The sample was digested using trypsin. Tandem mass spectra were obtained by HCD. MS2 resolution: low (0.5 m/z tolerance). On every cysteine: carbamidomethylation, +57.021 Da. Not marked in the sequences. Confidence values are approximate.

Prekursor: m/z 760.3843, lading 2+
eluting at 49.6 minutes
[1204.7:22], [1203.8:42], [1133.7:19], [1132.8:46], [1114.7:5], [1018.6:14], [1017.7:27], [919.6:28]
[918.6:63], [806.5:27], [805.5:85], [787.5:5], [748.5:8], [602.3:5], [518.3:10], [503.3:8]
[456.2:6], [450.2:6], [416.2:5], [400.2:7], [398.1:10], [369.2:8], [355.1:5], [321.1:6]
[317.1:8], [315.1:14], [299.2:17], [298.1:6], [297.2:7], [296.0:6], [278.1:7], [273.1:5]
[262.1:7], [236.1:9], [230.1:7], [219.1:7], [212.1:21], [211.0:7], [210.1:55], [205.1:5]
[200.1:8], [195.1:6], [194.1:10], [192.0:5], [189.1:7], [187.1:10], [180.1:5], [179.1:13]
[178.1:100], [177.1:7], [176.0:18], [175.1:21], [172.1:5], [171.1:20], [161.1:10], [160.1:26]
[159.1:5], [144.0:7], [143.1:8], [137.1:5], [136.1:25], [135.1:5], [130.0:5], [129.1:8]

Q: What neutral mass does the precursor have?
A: The m/z less the proton mass (1.00728), all multiplied by 2, is 1518.754 Da.

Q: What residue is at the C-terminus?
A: Residue: arginine (R).

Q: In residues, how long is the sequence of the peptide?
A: Residue count: 14.

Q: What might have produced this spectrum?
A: STQADVIGTETLER - 99%

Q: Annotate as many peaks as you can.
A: 175.1 y_1 | 518.3 y_4 | 748.5 y_6 | 805.5 y_7 | 918.6 y_8 | 1017.7 y_9 | 1132.8 y_10 | 1203.8 y_11 | 189.1 b_2 | 317.1 b_3 | 503.3 b_5 | 602.3 b_6 | 787.5 y_7-H2O | 1114.7 y_10-H2O | 171.1 b_2-H2O | 299.2 b_3-H2O | 806.5 y_7 iso1 | 919.6 y_8 iso1 | 1018.6 y_9 iso1 | 1133.7 y_10 iso1 | 1204.7 y_11 iso1

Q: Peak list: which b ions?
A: b2, b3, b5 and b6.

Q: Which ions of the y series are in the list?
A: y1, y4, y6, y7, y8, y9, y10 and y11.